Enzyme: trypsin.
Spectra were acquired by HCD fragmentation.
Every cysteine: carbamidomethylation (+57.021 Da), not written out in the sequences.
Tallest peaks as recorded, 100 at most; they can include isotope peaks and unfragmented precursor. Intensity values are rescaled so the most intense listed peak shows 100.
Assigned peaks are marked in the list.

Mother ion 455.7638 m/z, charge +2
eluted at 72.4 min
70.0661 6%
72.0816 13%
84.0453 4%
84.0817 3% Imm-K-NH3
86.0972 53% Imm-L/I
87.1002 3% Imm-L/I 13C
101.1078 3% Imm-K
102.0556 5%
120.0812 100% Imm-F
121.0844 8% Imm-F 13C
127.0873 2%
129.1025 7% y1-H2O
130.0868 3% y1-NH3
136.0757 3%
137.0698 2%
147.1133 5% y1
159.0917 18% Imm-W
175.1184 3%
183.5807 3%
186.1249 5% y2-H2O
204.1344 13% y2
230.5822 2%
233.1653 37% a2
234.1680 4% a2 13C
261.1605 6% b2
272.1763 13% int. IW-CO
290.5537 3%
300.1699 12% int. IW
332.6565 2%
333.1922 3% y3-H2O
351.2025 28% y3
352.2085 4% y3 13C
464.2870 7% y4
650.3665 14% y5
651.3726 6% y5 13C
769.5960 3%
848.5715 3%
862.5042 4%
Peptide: FIWIFGK
Certainty: 0.75
Also possible: FLWLFGK, 0.20
Precursor neutral mass: 909.513 Da